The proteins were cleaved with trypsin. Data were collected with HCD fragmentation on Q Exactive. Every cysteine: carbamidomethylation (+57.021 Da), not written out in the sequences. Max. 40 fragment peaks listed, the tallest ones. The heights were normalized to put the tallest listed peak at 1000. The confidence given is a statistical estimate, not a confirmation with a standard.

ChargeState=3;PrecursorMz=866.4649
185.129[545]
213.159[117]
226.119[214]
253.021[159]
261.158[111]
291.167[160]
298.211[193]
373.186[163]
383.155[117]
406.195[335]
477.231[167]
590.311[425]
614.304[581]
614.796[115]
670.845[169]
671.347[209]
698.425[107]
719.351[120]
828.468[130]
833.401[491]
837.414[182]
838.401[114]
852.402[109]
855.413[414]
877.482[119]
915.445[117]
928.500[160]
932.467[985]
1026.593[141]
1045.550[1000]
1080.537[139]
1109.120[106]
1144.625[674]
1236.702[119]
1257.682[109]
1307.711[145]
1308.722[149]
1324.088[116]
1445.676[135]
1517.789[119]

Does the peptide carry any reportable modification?
No, none.

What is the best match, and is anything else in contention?
1. EEAAQVNLPQFLLVLVNELADGSK (very strong)

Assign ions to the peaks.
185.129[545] LA internal
213.159[117] LV internal
226.119[214] PQ internal
253.021[159] n/a
261.158[111] FL internal
291.167[160] y3
298.211[193] n/a
373.186[163] PQF internal
383.155[117] b4-H2O
406.195[335] y4
477.231[167] y5
590.311[425] y6
614.304[581] n/a
614.796[115] n/a
670.845[169] n/a
671.347[209] n/a
698.425[107] PQFLLV internal
719.351[120] y7
828.468[130] n/a
833.401[491] y8
837.414[182] b8-H2O
838.401[114] b8-NH3
852.402[109] n/a
855.413[414] b8
877.482[119] n/a
915.445[117] y9-NH3
928.500[160] n/a
932.467[985] y9
1026.593[141] y19-NH3^2
1045.550[1000] y10
1080.537[139] b10
1109.120[106] n/a
1144.625[674] y11
1236.702[119] n/a
1257.682[109] y12
1307.711[145] n/a
1308.722[149] n/a
1324.088[116] n/a
1445.676[135] n/a
1517.789[119] n/a

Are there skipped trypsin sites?
Zero missed sites.

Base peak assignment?
At m/z 1045.550: y10, corresponding to the last 10 residues (LVNELADGSK), charge 1+.

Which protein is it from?
Importin N-terminal domain-containing protein (NEMVEDRAFT_v1g182805, A7RWP4), residues 26 to 49.

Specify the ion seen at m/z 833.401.
It is y8 at m/z 833.401: the last 8 residues (NELADGSK), charge 1+.